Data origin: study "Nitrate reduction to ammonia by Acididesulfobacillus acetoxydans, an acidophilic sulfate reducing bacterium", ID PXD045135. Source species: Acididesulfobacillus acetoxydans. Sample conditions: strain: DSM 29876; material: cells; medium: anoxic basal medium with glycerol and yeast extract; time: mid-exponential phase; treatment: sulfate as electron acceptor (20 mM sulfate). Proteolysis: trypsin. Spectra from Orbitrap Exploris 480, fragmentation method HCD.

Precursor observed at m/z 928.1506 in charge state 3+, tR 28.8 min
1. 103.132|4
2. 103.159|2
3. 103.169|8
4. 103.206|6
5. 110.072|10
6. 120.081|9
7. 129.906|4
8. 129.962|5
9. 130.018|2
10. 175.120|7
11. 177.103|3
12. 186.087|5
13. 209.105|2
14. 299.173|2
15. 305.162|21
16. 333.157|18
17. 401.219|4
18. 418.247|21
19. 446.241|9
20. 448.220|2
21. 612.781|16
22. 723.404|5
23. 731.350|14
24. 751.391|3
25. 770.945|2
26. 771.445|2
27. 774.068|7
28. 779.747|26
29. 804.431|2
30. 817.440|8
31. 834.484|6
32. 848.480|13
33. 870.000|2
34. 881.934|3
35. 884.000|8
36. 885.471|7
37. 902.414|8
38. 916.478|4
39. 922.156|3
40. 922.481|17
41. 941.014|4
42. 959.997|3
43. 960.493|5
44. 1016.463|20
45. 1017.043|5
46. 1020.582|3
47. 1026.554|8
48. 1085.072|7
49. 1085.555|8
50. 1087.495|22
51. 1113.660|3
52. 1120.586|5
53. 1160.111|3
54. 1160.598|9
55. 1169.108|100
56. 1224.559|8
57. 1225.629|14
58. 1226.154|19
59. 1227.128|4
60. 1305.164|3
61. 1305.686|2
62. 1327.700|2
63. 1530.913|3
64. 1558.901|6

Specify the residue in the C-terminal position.
It is arginine (R).

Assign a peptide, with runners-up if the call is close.
GAGFLPAHLRPIAGSLHANGNPWSGER (confident)

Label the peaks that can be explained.
immonium H: 110.072
immonium F: 120.081
y1+: 175.120
b3+: 186.087
internal AH: 209.105
a4+: 305.162
b4+: 333.157
a5+: 418.247
b5+: 446.241
y4+: 448.220
y11++: 612.781
b15++: 723.404
y6+: 731.350
b8+: 751.391
b16-H2O++: 770.945
b16-NH3++: 771.445
b17++: 848.480
y17++: 881.934
b18++: 884.000
y25+++: 885.471
y8+: 902.414
precursor-H2O+++: 922.156
precursor-NH3+++: 922.481
b19++: 941.014
y18++: 959.997
y18++ iso1: 960.493
y9+: 1016.463
b10+: 1020.582
b21++: 1026.554
y20++: 1085.072
y10+: 1087.495
y21++: 1120.586
y22-H2O++: 1160.111
y22-NH3++: 1160.598
y22++: 1169.108
y11+: 1224.559
y25++: 1327.700
b16+: 1558.901